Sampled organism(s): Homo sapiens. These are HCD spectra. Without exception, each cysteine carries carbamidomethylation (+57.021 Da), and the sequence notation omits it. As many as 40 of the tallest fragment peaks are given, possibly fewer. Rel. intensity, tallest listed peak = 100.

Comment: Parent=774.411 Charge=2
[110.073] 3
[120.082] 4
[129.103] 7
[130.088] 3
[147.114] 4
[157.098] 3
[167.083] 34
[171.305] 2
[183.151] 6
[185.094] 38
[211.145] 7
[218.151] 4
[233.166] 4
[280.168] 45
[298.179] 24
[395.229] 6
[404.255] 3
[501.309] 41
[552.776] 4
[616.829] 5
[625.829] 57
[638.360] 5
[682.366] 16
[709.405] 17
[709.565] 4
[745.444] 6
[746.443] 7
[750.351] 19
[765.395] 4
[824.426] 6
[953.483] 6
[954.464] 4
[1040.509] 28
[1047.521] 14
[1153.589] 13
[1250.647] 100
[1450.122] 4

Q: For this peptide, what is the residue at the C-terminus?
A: Lysine (K).

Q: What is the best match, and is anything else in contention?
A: PSLPLSEDAHPSVAK
Match confidence: 99%

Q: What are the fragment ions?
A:
* 1250.647 = y12
* 625.829 = y12++
* 280.168 = b3-H2O
* 501.309 = y5
* 185.094 = b2
* 167.083 = b2-H2O
* 1040.509 = y10
* 298.179 = b3
* 709.405 = y7
* 682.366 = y13++
* 1047.521 = b10
* 1153.589 = y11
* 129.103 = y1-H2O
* 211.145 = int. LP
* 183.151 = int. LP-CO
* 953.483 = y9
* 824.426 = y8
* 395.229 = b4
* 638.360 = y6
* 616.829 = y12-H2O++
* 147.114 = y1
* 765.395 = precursor-H2O++
* 218.151 = y2
* 157.098 = a2
* 404.255 = y4
* 130.088 = y1-NH3
* 110.073 = Imm-H

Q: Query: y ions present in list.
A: y1, y2, y4, y5, y6, y7, y8, y9, y10, y11, y12 and y13.

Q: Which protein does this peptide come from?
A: BAG family molecular chaperone regulator 5 (BAG5, Q9UL15), residues 171 to 185.

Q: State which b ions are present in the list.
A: b2, b3, b4 and b10.

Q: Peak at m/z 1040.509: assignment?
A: The m/z 1040.509 peak is y10, meaning the last 10 residues (SEDAHPSVAK), charge 1+.